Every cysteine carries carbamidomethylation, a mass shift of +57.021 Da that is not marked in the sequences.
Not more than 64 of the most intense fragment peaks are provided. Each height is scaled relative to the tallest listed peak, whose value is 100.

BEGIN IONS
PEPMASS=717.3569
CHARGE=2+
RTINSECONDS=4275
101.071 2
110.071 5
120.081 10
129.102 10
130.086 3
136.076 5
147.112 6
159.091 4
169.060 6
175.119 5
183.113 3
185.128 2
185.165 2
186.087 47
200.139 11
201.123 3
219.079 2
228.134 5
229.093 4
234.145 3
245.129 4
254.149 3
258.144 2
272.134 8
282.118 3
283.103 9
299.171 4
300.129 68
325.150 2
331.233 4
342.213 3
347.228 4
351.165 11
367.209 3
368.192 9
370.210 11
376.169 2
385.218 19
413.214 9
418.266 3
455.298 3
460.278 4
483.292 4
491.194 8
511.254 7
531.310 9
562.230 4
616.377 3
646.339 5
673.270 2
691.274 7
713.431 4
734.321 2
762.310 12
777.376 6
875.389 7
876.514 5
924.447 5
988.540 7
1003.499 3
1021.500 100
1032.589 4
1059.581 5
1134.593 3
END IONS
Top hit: ANNIPFMDAEALK 99%
Modified residues: none
Chemical formula: C63H100N16O20S
Matched intensity: 72%
Source protein: Large ribosomal subunit protein uL1 (100115429, A0A7M7GFF0)
Residues: 79-91
Order not shown by the fragments: A1-N2, A11-L12
Ions assigned:
120.08	Imm-F
129.10	y1-H2O
130.09	y1-NH3
147.11	y1
169.06	b2-NH3
185.13	int AL
186.09	b2
200.14	int NI-CO
228.13	int NI
229.09	int NN
245.13	int PF
272.13	a3
282.12	b3-H2O
283.10	b3-NH3
300.13	b3
331.23	y3
376.17	int PFM
385.22	a4
413.21	b4
460.28	y4
491.19	int PFMD
511.25	y9++
531.31	y5
562.23	int PFMDA
646.34	y6
691.27	int PFMDAE
777.38	y7
924.45	y8
1021.50	y9
1134.59	y10

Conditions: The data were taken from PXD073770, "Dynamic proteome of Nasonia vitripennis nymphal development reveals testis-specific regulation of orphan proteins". Species of origin: Nasonia vitripennis. Enzyme used for proteolysis: trypsin. Mass spectrometer: Q Exactive HF.